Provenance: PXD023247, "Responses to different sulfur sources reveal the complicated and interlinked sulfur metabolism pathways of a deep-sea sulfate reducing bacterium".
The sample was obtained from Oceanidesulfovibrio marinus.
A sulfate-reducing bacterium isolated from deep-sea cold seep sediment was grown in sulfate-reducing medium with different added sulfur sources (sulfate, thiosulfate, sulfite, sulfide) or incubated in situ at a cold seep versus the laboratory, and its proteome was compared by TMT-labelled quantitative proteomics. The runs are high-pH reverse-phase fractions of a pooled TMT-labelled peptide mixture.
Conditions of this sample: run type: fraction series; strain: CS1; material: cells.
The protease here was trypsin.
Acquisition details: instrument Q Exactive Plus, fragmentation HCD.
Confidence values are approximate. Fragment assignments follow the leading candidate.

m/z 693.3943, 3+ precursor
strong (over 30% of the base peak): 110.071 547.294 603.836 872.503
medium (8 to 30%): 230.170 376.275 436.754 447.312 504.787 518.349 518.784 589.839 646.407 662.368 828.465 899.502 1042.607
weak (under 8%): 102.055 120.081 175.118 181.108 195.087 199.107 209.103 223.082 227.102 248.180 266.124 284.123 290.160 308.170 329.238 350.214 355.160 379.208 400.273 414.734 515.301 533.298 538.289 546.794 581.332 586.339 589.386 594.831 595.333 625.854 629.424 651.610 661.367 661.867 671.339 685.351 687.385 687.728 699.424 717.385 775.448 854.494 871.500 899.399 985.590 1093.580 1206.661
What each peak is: 376.275 = y1 | 447.312 = y2 | 518.349 = y3 | 589.386 = y4 | 646.407 = y5 | 775.448 = y6 | 872.503 = y7 | 436.754 = y7^2 | 985.590 = y8 | 1042.607 = y9 | 625.854 = y11^2 | 329.238 = b1 | 400.273 = b2 | 515.301 = b3 | 586.339 = b4 | 699.424 = b5 | 828.465 = b6 | 899.502 = b7 | 518.784 = b8^2 | 1093.580 = b9 | 547.294 = b9^2 | 1206.661 = b10 | 603.836 = b10^2 | 854.494 = y7-H2O | 581.332 = y10-H2O^2 | 538.289 = b9-H2O^2 | 594.831 = b10-H2O^2 | 687.385 = parent-H2O^3 | 181.108 = internal AH-CO | 195.087 = internal HG | 199.107 = internal PE-CO | 209.103 = internal AH | 227.102 = internal PE | 266.124 = internal AHG | 284.123 = internal PEG | 308.170 = internal HGL | 355.160 = internal PEGA | 379.208 = internal AHGL | 102.055 = imm. E | 110.071 = imm. H | 230.170 = intact tag | 595.333 = b10-H2O^2 13C
Sequence: (tmt)-VADALEAHGLPEGAAAK(tmt)
Confidence in the match: firm, 99%
Runners-up: none
Mods: a TMT 6/10/11-plex tag on the N-terminus and a TMT 6/10/11-plex tag on K17
Elemental formula: C86[13C]8H154N22[15N]2O28
Intensity explained: 83%
Bond coverage: 16 of 16
Precursor neutral mass: 2077.161 Da
Specificity: one end was not made by the enzyme
Order not shown by the fragments: none